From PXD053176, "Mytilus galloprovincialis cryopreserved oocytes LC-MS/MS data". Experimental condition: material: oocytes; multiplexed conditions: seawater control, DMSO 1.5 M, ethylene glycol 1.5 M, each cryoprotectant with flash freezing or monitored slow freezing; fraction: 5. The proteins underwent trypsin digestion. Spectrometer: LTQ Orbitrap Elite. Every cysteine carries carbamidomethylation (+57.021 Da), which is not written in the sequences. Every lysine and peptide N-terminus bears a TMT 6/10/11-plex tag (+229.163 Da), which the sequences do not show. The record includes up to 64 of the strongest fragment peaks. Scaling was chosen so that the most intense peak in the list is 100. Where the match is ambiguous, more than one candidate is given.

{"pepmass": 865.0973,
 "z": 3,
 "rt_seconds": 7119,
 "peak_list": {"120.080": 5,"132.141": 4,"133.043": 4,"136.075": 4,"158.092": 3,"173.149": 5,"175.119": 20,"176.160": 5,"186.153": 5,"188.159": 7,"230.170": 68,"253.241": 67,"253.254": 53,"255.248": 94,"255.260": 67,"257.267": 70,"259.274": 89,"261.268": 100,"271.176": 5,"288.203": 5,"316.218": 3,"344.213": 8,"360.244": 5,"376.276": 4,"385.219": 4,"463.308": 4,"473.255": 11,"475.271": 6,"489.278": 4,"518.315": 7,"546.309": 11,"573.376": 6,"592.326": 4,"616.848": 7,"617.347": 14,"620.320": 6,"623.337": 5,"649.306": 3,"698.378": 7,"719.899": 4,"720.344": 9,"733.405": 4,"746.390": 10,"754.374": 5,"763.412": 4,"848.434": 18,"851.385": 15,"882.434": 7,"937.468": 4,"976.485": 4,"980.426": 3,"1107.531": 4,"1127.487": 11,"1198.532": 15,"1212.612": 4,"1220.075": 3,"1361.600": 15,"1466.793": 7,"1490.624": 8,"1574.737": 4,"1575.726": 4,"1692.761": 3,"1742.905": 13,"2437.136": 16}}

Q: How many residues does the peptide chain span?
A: 19 residues long.

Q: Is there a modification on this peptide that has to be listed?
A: None to report.

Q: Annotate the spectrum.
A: 175.119 [y1] | 288.203 [y2] | 489.278 [y4] | 649.306 [y5] | 720.344 [y6] | 851.385 [y7] | 980.426 [y8] | 1127.487 [y9] | 1198.532 [y10] | 1361.600 [y11] | 1490.624 [y12] | 475.271 [b3] | 546.309 [b4] | 617.347 [b5] | 746.390 [b6] | 616.848 [b8(2+)] | 698.378 [b9(2+)] | 1466.793 [b10] | 1742.905 [b12] | 937.468 [b13(2+)] | 158.092 [y1-17] | 271.176 [y2-17] | 385.219 [y3-17] | 360.244 [a2] | 518.315 [a4] | 120.080 [immonium F] | 133.043 [immonium C(cam)] | 136.075 [immonium Y] | 230.170 [cleaved tag]

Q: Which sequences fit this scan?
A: GTSAAEKEYAFEMACSNIR
Confidence: 0.99